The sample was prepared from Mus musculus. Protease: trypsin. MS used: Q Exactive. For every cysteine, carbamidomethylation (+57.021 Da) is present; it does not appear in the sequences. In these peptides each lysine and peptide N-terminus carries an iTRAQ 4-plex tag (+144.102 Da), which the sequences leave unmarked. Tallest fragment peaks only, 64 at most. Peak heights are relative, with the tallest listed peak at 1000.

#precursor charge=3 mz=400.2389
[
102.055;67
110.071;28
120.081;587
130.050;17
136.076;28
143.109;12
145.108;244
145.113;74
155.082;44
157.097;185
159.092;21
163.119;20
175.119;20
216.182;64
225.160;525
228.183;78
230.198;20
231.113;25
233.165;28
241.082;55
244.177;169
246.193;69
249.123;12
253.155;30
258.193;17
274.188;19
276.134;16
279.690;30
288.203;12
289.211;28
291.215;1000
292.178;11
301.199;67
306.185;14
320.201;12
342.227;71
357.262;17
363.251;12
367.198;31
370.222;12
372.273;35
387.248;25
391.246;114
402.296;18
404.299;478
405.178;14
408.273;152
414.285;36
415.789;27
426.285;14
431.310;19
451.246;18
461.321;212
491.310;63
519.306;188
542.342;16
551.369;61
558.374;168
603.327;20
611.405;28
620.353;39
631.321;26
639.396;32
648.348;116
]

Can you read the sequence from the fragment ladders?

A precursor at m/z 400.2389 with charge 3+ means a neutral mass of 1197.695 Da.

Series: y; read from: C-terminus; start: water plus a proton (19.018):
y1 291.215: +272.197 = K(+144.10)
y2 404.299: +113.084 = L/I
y3 551.369: +147.070 = F
Remaining mass between the last y ion and MH+: 647.33 = a gap, left open

b fragments, read from the N-terminus, starting with one proton (1.007):
b1 244.177: +243.170 = V with the terminal +144.10
b2 391.246: +147.069 = F
b3 519.306: +128.060 = Q
b4 648.348: +129.042 = E
From the final b ion to the whole peptide (MH+ minus water): 532.34 = a gap, left open

VFQEFIK, calculated mass 1197.700 Da, is the peptide that was matched. The masses do not tell L from I, so that choice is not read from the ladders.

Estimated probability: 99%
Assignments:
immonium E: 102.055
immonium F: 120.081
cleaved tag: 145.108
a1: 216.182
b1: 244.177
y1-NH3: 274.188
int FQ: 276.134
y1: 291.215
a2: 363.251
b2: 391.246
y2: 404.299
int FQE: 405.178
a3: 491.310
b3: 519.306
y3: 551.369
a4: 620.353
b4-NH3: 631.321
b4: 648.348